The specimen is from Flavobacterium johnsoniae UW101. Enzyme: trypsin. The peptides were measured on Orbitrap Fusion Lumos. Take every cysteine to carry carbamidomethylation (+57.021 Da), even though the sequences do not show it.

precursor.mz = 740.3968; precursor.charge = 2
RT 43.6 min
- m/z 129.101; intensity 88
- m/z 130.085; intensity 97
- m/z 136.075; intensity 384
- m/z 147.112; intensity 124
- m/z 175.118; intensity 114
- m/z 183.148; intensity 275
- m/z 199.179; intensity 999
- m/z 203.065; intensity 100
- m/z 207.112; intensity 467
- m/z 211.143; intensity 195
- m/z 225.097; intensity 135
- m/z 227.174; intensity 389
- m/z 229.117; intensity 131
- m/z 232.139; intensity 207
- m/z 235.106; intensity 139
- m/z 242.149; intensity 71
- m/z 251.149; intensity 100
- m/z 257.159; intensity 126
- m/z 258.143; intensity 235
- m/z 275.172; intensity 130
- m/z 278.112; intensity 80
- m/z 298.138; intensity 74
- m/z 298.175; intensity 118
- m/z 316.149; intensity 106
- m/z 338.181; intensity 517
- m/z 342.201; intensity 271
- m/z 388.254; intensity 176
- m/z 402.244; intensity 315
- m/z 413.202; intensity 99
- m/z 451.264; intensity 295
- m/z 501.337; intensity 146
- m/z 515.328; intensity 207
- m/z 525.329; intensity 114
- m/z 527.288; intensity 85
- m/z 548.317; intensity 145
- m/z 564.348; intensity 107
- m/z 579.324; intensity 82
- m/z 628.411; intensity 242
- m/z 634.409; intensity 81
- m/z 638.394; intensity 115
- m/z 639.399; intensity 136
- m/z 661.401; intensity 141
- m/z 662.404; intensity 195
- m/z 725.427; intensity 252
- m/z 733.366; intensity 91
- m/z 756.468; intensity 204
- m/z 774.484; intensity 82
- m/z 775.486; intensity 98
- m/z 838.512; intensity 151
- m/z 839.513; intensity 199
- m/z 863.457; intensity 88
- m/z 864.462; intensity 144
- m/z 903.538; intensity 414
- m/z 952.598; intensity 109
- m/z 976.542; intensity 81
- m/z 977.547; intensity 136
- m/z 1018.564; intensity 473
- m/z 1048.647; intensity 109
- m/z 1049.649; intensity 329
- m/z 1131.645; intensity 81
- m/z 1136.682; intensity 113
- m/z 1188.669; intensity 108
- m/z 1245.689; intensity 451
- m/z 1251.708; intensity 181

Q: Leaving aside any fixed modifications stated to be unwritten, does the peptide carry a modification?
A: No reportable modification.

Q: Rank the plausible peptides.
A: AYGGLDFQLLGIGR
Confidence in the match: very strong, 99%

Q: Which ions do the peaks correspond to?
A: 136.08: immonium Y; 175.12: y1+; 207.11: a2+; 232.14: y2+; 235.11: b2+; 278.11: YGG internal; 402.24: y4+; 515.33: y5+; 628.41: y6+; 756.47: y7+; 903.54: y8+; 1018.56: y9+; 1131.65: y10+; 1188.67: y11+; 1245.69: y12+